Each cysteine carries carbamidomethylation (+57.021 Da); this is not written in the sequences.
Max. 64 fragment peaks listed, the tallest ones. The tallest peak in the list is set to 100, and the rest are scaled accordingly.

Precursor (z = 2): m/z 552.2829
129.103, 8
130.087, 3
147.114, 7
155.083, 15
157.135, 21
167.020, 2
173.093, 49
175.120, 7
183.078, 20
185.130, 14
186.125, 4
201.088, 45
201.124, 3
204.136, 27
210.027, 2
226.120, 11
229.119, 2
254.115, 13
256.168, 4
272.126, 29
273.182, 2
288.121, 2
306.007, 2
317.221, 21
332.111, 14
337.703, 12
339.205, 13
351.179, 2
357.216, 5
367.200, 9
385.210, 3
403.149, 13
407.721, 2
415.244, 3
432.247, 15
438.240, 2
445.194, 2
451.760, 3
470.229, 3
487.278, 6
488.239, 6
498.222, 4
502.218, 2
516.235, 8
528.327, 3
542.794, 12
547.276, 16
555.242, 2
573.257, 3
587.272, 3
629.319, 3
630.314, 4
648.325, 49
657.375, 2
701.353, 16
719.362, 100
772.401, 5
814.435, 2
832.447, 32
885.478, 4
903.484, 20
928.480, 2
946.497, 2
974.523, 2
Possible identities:
  EAALATDDLGK	0.99
Theoretical neutral mass: 1102.5506 Da | Precursor mass error: +0.6 ppm | Matched intensity: 81% | Bonds covered: 10 of 10 | Protein match: Spectrin alpha chain isoform X1 (LOC113494614, A0A7E5VKL6) | Species: Trichoplusia ni | Residues the ladder does not order: none
Fragment annotation: y1 (147.114), y2 (204.136), y3 (317.221), y4 (432.247), y5 (547.276), y6 (648.325), y7 (719.362), y8 (832.447), y9 (903.484), y10 (974.523), b2 (201.088), b3 (272.126), b4 (385.210), y1-H2O (129.103), y1-NH3 (130.087), y2-H2O (186.125), y6-H2O (630.314), y7-H2O (701.353), y7-H2O 2+ (351.179), y8-H2O (814.435), y8-H2O 2+ (407.721), y9-H2O (885.478), b2-H2O (183.078), b3-H2O (254.115), b4-H2O (367.200), b5-H2O (438.240), a2 (173.093), a4 (357.216), internal AL-CO (157.135), internal AL (185.130), internal DL-CO (201.124), internal DL (229.119), internal AAL (256.168), internal ATD (288.121), internal TDD (332.111), internal ATDD (403.149), internal TDDL (445.194)

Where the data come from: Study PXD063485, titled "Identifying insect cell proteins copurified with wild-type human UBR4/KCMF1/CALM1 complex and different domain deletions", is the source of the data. Taxonomy: Trichoplusia ni. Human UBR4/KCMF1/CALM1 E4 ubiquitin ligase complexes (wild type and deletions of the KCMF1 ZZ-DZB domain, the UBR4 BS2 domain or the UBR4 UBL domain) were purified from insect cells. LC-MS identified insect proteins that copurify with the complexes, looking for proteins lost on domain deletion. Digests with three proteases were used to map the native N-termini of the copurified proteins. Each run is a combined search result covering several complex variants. Conditions of this sample: strain: High Five cells; material: purified recombinant human UBR4/KCMF1/CALM1 complex with copurified insect proteins; extract: HisTrap affinity and size-exclusion purification. The protease used was trypsin. For these measurements the instrument was Orbitrap Exploris 480 and fragmentation was done by HCD.